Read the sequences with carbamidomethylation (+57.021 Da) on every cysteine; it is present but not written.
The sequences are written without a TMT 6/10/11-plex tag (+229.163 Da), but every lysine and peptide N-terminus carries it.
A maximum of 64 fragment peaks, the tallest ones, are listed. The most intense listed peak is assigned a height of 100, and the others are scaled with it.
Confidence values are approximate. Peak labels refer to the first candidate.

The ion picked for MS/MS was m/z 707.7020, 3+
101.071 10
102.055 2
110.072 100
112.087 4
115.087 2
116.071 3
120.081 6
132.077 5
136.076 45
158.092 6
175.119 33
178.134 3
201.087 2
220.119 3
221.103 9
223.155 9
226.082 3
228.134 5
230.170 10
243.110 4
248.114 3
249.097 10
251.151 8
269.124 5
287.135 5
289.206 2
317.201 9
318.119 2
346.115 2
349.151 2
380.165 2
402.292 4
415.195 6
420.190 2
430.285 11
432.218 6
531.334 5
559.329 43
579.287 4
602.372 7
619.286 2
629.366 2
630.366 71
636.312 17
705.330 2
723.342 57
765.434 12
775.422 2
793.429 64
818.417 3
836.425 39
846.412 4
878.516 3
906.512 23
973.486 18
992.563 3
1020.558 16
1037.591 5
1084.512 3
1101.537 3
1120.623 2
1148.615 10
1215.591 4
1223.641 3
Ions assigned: 175.119 = y1 +R, 432.218 = y4 +GAE, 579.287 = y5 +F, 636.312 = y6 +G, 723.342 = y7 +S, 836.425 = y8 +L, 973.486 = y9 +H, 1101.537 = y10 +Q, 1215.591 = y11 +N, 846.412 = y15^2+, 317.201 = b1 +S, 430.285 = b2 +L, 559.329 = b3 +E, 630.366 = b4 +A, 793.429 = b5 +Y, 906.512 = b6 +L, 1020.558 = b7 +N, 1148.615 = b8 +Q, 158.092 = y1-NH3, 287.135 = y2-NH3, 415.195 = y4-NH3, 619.286 = y6-NH3, 705.330 = y7-H2O, 818.417 = y8-H2O, 1084.512 = y10-NH3, 775.422 = b5-H2O, 289.206 = a1, 402.292 = a2, 531.334 = a3, 602.372 = a4, 765.434 = a5, 878.516 = a6, 992.563 = a7, 1120.623 = a8, 201.087 = int EA, 223.155 = int HL-CO, 228.134 = int LN, 243.110 = int NQ, 251.151 = int HL, 349.151 = int SGFG, 380.165 = int NQH, 101.071 = imm. Q, 102.055 = imm. E, 110.072 = imm. H, 112.087 = imm. R-NH3, 120.081 = imm. F, 136.076 = imm. Y, 230.170 = tag ion
Peptide: SLEAYLNQHLSGFGAER
Chance of being right: 99%
Formula: C91[13C]4H146N25[15N]O29
Cleavages seen: 14 of 16
Protein: Acyl-CoA dehydrogenase family member 11 (ACAD11, Q709F0)
Organism: Homo sapiens
Neutral mass: 2120.084 Da
Order not shown by the fragments: G14-E16

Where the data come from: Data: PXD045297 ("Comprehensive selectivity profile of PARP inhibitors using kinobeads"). Sampled organism(s): Homo sapiens. Proteolysis: trypsin.